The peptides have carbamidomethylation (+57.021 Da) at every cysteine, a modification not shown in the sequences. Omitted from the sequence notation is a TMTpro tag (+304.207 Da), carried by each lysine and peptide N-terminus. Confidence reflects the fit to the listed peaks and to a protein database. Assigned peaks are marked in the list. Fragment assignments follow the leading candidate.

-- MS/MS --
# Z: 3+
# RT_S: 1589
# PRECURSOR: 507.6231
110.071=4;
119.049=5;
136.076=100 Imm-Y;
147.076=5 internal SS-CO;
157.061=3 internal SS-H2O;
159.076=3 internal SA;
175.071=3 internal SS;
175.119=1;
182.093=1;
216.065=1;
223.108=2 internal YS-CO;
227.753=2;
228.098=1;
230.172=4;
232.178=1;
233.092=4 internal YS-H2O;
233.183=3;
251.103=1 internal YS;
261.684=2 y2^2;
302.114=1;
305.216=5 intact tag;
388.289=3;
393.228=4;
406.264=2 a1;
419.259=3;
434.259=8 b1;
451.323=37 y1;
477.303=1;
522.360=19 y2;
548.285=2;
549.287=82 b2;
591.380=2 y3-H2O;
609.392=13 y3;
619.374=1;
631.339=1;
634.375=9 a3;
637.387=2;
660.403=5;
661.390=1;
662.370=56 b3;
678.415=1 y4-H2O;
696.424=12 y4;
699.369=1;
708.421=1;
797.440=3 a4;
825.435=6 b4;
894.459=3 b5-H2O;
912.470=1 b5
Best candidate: EDIYSSAK (99%)
Formula: C55[13C]14H111N11[15N]4O22 | Theoretical neutral mass: 1519.8379 Da | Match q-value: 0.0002 | From protein: Estradiol 17-beta-dehydrogenase 11 (HSD17B11, Q8NBQ5) | Protein's organism: Homo sapiens | Observed mass: 1519.847 Da

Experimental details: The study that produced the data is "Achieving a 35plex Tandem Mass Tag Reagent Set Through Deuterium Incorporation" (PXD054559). The sample comes from Homo sapiens. Proteins were proteolysed with trypsin. Acquired with HCD fragmentation.